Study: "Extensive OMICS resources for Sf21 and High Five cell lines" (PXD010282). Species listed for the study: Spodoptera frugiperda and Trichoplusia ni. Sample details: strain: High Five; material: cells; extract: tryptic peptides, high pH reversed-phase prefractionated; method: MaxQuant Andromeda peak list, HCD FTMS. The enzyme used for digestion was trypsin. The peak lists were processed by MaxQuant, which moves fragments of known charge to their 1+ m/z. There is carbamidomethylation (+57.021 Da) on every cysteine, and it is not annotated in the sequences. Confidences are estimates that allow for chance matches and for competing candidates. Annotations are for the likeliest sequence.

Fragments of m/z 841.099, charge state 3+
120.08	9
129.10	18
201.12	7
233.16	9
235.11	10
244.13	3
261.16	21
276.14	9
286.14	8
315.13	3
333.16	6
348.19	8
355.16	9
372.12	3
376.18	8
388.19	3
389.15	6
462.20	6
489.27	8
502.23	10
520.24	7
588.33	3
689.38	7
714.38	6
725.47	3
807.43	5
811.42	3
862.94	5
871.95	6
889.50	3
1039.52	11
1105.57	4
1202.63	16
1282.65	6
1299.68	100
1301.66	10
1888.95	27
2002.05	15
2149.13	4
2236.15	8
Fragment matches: y2 at 261.16; y3 at 376.18; y4 at 489.27; y5 at 588.33; y6 at 689.38; y8 at 889.50; y10 at 1105.57; y11 at 1202.63; y12 at 1299.68; y13 2+ at 714.38; y15 2+ at 807.43; y17 at 1888.95; y18 at 2002.05; y19 at 2149.13; y20 at 2236.15; b3 at 286.14; b5 at 520.24; y1-H2O at 129.10; y2-NH3 at 244.13; y12-NH3 at 1282.65; y16-NH3 2+ at 862.94; b4-H2O at 355.16; b5-H2O at 502.23; b12-H2O at 1301.66; int. IS at 201.12; int. SF at 235.11; int. FQ at 276.14; int. QGE at 315.13; int. FQG at 333.16; int. ISF at 348.19; int. FQGE at 462.20; immonium F at 120.08
Proposed peptide: GDISFIFQGEKPPSESLTVLDNK (firm, 99%)
Modified residues: none; Formula: C113H177N27O38; Calculated monoisotopic mass: 2520.2748 Da; Residues whose order the peaks leave open: G1-I3, F7-Q8, G9-E10, S14-E15, S16-L17, N22-K23